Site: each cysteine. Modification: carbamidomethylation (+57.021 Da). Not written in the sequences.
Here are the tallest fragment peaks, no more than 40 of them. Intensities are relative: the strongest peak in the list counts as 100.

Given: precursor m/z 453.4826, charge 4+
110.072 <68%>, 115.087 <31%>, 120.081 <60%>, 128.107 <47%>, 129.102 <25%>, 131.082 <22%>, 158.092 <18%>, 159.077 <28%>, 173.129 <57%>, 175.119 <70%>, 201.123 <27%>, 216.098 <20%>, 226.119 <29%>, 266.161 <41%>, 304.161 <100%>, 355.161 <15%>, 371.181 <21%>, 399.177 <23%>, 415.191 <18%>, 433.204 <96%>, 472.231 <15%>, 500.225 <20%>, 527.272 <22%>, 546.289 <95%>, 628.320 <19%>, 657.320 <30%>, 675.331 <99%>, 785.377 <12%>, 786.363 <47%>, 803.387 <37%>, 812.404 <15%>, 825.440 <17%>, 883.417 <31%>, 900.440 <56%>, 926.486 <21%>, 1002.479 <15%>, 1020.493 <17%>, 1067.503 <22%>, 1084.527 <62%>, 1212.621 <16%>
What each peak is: {"y1 +R": 175.119, "y2 +E": 304.161, "y3 +E": 433.204, "y4 +I": 546.289, "y5 +E": 675.331, "y6 +Q": 803.387, "y7 +P": 900.440, "y9 +PS": 1084.527, "y10 +K": 1212.621, "b2 +VT": 201.123, "y1-NH3": 158.092, "y3-H2O": 415.191, "y5-H2O": 657.320, "y6-H2O": 785.377, "y6-NH3": 786.363, "y7-NH3": 883.417, "y9-NH3": 1067.503, "a2": 173.129, "internal-TG-CO": 131.082, "internal-TG": 159.077, "internal-TGG": 216.098, "internal-PQ": 226.119, "internal-HK": 266.161, "internal-PQE": 355.161, "internal-GGFH": 399.177, "Imm-H": 110.072, "Imm-F": 120.081}
Rank 1: VTGGFHKPSPQEIEER
Confidence: very strong
Close rivals: none found
Modifications: none
Molecular formula: C79H123N23O26
Mass error: +0.2 ppm
Share of listed intensity explained: 81%
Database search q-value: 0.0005
Source protein: Acyl carrier protein (SFRICE_009312, A0A2H1VQN8)
Measured neutral mass: 1809.901 Da
Termini: one end was not made by the enzyme

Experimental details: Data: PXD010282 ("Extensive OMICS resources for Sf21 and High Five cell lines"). The study's record names Spodoptera frugiperda and Trichoplusia ni. Recorded for this sample: strain: Sf21; material: cells; extract: tryptic peptides, high pH reversed-phase prefractionated; method: MaxQuant Andromeda peak list, HCD FTMS. Proteolysis: trypsin. Processing: isotope clusters collapsed and converted to charge 1; other peaks left as measured.